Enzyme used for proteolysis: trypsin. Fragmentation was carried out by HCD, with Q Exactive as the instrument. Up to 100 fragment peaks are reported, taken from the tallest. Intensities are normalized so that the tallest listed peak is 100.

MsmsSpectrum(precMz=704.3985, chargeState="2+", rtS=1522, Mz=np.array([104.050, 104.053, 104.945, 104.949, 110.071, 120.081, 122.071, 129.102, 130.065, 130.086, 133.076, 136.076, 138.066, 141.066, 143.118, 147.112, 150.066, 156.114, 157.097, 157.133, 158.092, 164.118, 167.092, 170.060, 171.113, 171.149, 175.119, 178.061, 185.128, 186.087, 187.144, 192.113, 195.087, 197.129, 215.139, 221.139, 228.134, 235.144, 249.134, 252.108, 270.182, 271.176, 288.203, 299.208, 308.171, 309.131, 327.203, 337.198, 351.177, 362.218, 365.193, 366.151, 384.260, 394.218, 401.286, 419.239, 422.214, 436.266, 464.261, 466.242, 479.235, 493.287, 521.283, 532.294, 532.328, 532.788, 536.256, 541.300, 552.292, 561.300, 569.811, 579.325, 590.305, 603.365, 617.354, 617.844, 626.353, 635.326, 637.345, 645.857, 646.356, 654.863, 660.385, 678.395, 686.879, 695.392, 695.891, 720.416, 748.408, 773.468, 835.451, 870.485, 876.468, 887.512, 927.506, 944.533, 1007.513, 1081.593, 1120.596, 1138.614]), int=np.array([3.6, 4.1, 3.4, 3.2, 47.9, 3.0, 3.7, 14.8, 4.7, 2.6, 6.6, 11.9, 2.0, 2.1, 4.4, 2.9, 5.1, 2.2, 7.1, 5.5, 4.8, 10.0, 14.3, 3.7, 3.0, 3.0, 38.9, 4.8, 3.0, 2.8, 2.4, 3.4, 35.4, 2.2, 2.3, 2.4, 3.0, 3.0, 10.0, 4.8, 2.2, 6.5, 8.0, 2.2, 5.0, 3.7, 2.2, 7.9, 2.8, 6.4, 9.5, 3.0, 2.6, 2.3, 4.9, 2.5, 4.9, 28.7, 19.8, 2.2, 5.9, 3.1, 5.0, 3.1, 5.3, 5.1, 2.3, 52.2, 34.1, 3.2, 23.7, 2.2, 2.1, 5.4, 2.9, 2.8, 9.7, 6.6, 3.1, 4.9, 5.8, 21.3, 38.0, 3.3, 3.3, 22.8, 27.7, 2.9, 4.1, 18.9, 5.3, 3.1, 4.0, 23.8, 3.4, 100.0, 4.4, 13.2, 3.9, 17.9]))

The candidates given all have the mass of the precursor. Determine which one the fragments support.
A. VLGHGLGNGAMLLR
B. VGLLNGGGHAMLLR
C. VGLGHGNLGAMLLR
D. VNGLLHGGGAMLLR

Choice C (VGLGHGNLGAMLLR).

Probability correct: 99%
Assigned peaks:
104.053,immonium M
110.071,immonium H
129.102,a2
143.118,internal GL-28
157.097,b2
158.092,y1-17
167.092,internal GH-28
171.113,internal GL
175.119,y1
195.087,internal GH
228.134,internal NL
252.108,internal GHG
270.182,b3
271.176,y2-17
288.203,y2
299.208,a4
308.171,internal LGH
309.131,internal HGN
327.203,b4
365.193,internal GLGH
366.151,internal GHGN
384.260,y3-17
394.218,b9-18^2+
401.286,y3
422.214,internal HGNL
436.266,a5
464.261,b5
493.287,a6
521.283,b6
532.328,y4
532.788,y10-17^2+
541.300,y10^2+
552.292,b12-17^2+
561.300,y11-17^2+
569.811,y11^2+
603.365,y5
617.844,y12-17^2+
626.353,y12^2+
635.326,b7
646.356,y13-17^2+
654.863,y13^2+
660.385,y6
695.392,precursor-18^2+
695.891,precursor-17^2+
720.416,a8
748.408,b8
773.468,y7
870.485,y8-17
876.468,b10
887.512,y8
927.506,y9-17
944.533,y9
1007.513,b11
1081.593,y10
1120.596,b12
1138.614,y11